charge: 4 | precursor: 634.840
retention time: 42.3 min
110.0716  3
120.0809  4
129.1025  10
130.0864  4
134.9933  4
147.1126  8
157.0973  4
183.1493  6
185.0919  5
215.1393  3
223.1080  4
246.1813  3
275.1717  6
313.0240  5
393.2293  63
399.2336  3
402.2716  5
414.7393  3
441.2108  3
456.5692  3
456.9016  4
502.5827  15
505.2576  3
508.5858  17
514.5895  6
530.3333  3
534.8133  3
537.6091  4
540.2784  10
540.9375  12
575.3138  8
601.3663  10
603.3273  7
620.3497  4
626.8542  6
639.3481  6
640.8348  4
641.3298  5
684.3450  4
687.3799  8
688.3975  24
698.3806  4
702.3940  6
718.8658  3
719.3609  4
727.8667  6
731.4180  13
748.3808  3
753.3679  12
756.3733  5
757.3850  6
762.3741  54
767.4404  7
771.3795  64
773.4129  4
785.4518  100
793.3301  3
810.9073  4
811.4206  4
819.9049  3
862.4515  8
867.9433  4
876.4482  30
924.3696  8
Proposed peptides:
* RLEFGKPPSHMSSSPLPSAQGVVK - firm
Modified residues: none
Calculated monoisotopic mass: 2535.3268 Da
Bond coverage: 17 of 23
Assignments:
mz,ion
147.11,y1 +K
246.18,y2 +V
402.27,y4 +GV
530.33,y5 +Q
601.37,y6 +A
688.40,y7 +S
785.45,y8 +P
393.23,y8++
399.23,b3 +RLE
603.33,b5 +FG
731.42,b6 +K
414.74,b7++ +P
575.31,b10++ +PSH
640.83,b11++ +M
684.35,b12++ +S
456.57,b12+++
727.87,b13++ +S
771.38,b14++ +S
514.59,b14+++
819.90,b15++ +P
876.45,b16++ +L
129.10,y1-H2O
130.09,y1-NH3
767.44,y8-H2O
718.87,b13-H2O++
762.37,b14-H2O++
810.91,b15-H2O++
867.94,b16-NH3++
157.10,internal GV
185.09,internal PS
441.21,internal PSAQG
540.28,internal PSAQGV
110.07,immonium H
120.08,immonium F
456.90,b12+++ M+1
719.36,b13-H2O++ M+1

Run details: Sample organism: Homo sapiens. The data were collected using HCD fragmentation.